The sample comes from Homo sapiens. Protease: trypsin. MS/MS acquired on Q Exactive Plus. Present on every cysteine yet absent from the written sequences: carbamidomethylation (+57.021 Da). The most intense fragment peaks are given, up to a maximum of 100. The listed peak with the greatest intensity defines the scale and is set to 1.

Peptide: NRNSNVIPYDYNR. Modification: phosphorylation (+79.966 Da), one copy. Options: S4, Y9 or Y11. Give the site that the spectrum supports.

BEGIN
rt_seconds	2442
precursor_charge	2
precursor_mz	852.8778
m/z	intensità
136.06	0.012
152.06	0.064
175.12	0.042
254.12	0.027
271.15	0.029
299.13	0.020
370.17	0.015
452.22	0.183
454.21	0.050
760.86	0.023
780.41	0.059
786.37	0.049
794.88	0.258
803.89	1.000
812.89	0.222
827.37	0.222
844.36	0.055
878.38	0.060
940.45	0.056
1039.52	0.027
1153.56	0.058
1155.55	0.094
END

So it is S4: NRNS[Phospho]NVIPYDYNR. For y6 at 827.37, b7 at 878.38 and y9 at 1153.56, S4 gives a match and placement on Y9 gives none. The assignment to S4 agrees with y3 at 452.22, y6 at 827.37 and b7 at 878.38, while the assignment to Y11 does not.

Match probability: 99%
Fragment ions: 175.12: y1, 254.12: b2-NH3, 271.15: b2, 452.22: y3, 454.21: b4-H3PO4, 780.41: b7-H3PO4, 803.89: p-H3PO4(2+), 827.37: y6, 844.36: p-NH3(2+), 878.38: b7, 940.45: y7, 1039.52: y8, 1153.56: y9, 1155.55: b10-H3PO4